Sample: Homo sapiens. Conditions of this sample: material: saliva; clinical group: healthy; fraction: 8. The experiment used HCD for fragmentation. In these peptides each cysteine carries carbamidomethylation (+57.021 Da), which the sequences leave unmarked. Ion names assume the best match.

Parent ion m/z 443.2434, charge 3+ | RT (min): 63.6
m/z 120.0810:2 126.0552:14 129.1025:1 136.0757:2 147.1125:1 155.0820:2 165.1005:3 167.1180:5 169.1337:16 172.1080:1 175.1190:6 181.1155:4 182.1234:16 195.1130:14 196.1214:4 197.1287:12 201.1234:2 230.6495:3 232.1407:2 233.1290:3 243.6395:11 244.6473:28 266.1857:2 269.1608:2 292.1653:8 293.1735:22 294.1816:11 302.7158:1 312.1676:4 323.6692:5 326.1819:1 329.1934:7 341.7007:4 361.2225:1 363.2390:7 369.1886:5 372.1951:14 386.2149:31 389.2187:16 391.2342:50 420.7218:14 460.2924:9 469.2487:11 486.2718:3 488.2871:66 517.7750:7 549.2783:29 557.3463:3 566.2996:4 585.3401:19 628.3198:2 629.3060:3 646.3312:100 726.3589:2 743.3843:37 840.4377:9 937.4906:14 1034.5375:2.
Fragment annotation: y1 at 175.1190 | y2 at 232.1407 | y3 at 329.1934 | y3^2 at 165.1005 | y4 at 386.2149 | y5 at 549.2783 | y6 at 646.3312 | y6^2 at 323.6692 | y7 at 743.3843 | y7^2 at 372.1951 | y8 at 840.4377 | y8^2 at 420.7218 | y9 at 937.4906 | y9^2 at 469.2487 | y10 at 1034.5375 | y10^2 at 517.7750 | y11^2 at 566.2996 | b2 at 197.1287 | b3 at 294.1816 | b4 at 391.2342 | b5 at 488.2871 | b6 at 585.3401 | y3-NH3 at 312.1676 | y4-NH3 at 369.1886 | y6-NH3 at 629.3060 | y7-NH3 at 726.3589 | a2 at 169.1337 | a3 at 266.1857 | a4 at 363.2390 | a5 at 460.2924 | a6 at 557.3463 | int. GP at 155.0820 | int. PP-CO at 167.1180 | int. PP at 195.1130 | int. PPP at 292.1653 | int. PPPP at 389.2187 | int. PPPPP at 486.2718 | imm(Y) at 136.0757
Top candidate: VPPPPPPPYGPGR
ID confidence: highly likely
Modified residues: none